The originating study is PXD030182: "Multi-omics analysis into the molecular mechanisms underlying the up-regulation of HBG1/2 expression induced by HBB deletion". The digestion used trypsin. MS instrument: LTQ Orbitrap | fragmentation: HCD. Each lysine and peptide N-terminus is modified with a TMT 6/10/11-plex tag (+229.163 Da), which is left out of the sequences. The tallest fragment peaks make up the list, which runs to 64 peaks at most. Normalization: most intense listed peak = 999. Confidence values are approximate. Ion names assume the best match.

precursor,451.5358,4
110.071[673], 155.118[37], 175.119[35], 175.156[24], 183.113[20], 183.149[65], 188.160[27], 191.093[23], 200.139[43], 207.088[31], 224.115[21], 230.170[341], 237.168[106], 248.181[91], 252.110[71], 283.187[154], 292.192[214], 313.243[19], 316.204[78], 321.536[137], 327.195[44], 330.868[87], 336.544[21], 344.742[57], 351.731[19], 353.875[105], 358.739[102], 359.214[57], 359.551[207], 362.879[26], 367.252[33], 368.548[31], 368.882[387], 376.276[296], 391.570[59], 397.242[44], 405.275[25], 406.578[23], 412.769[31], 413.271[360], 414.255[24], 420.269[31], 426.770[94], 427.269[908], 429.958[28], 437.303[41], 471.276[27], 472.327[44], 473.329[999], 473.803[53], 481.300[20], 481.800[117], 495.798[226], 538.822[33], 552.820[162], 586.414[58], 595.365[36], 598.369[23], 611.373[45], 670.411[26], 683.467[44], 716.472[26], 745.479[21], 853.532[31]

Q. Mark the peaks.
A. H immonium 110.071 | int. HN-CO 224.115 | tag ion 230.170 | y2(2+) 237.168 | int. HN 252.110 | b4(3+) 330.868 | b2(2+) 358.739 | b1 359.214 | b5(3+) 368.882 | y1 376.276 | b6(3+) 406.578 | b3(2+) 427.269 | y2 473.329 | b4(2+) 495.798 | b5(2+) 552.820 | y3 586.414 | b2 716.472 | b3 853.532

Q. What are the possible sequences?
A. EKHHNILPK, 0.99